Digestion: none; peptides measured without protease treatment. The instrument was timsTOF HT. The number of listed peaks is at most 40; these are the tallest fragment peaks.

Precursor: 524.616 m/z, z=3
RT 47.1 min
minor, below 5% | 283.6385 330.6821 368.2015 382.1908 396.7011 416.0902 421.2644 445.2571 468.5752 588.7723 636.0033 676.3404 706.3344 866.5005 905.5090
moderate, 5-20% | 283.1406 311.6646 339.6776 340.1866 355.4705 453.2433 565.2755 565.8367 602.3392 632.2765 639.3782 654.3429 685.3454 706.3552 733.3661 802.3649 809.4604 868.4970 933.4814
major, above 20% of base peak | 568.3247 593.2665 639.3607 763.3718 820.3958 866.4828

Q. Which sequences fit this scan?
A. SSRDFLGGLAFRVF
Conf.: 0.99

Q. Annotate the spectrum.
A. 639.3607 (y5); 568.3247 (y4); 820.3958 (b8); 593.2665 (b5); 866.4828 (y8); 763.3718 (b7); 706.3552 (b6); 933.4814 (b9); 809.4604 (y7); 565.2755 (a5); 654.3429 (b12 2+); 382.1908 (b7 2+)

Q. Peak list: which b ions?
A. b5, b6, b7, b8, b9 and b12.

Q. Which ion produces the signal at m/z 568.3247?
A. The peak at m/z 568.3247 comes from y4, that is, the last 4 residues (FRVF), charge 1+.

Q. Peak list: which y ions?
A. y4, y5, y7 and y8.

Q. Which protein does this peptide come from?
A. Phenylalanine-4-hydroxylase (Pah, P16331), residues 250 to 263.